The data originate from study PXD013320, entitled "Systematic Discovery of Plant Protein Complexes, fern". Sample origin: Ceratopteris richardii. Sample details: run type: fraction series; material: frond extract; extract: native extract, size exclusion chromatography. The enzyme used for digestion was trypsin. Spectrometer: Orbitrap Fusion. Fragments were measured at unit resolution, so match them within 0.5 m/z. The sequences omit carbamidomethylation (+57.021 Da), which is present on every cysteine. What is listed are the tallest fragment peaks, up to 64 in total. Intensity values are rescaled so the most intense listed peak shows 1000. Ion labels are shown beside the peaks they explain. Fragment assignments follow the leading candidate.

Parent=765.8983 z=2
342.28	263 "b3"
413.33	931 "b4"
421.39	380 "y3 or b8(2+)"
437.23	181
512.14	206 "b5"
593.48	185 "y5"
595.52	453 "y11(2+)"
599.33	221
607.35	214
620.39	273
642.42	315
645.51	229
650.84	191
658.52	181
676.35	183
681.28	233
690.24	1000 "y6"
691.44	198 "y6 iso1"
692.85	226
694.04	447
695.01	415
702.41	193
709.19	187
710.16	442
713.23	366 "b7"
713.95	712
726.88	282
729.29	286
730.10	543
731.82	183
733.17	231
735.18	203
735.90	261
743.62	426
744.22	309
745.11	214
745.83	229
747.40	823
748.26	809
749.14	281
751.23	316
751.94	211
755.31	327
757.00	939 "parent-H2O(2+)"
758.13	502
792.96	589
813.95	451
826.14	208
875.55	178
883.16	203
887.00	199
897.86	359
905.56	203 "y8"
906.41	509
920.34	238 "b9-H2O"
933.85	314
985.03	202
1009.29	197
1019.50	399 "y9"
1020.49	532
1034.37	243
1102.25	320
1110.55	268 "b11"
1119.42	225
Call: [+42.0106]-AEVAVNSKPGDVFR
Est. probability: 99%
Modified residues: acetylation on the N-terminus
Formula: C67H107N19O22
Bond coverage: 8 of 13
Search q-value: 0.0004
Source protein: eIF-4F 25 kDa subunit (KP509_19G028500, A0A8T2SMH4)
Species: Ceratopteris richardii
Measured neutral mass: 1529.782 Da
Order taken from the database: A1-V3, G10-D11, V12-R14